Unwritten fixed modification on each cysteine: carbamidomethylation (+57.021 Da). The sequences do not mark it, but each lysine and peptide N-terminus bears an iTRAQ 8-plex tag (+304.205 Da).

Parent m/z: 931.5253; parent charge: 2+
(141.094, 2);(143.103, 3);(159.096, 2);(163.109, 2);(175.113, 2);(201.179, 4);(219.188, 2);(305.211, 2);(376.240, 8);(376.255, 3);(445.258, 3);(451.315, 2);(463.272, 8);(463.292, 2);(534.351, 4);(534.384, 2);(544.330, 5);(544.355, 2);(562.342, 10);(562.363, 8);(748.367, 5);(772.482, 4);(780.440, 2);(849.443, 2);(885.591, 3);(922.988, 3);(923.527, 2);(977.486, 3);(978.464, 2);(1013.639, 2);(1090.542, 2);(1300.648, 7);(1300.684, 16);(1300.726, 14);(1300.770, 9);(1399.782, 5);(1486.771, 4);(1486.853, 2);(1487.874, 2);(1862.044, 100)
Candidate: ASVPLIQTPTSSSNR
Chance of being right: 0.99
Next best: none close
Modified residues: only the fixed ones; Cleavages seen: 7 of 14; From protein: mannosyl-glycoprotein endo-beta-N-acetylglucosaminidase (Ahy_B07g088062, A0A444YDK8); Location: 531-545; Measured neutral mass: 1861.036 Da; Stretches of unproven order: S2-V3, P4-L5, I6-Q7, P9-S11, S13-R15
What each peak is:
748.37  y7
1090.54  y10
1300.68  y12
1486.77  y14
376.26  b1
562.34  b3
772.48  b5
1013.64  b7
1399.78  b11
1486.85  b12
544.33  b3-H2O
534.35  a3
922.99  parent-NH3 2+
305.21  tag ion

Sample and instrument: The sample was obtained from Arachis hypogaea. Sample details: run type: fraction series; material: shell; extract: high-pH reversed-phase peptide fraction; itraq channels: mixed treatment conditions. Proteolysis: trypsin. Instrument | TripleTOF 5600.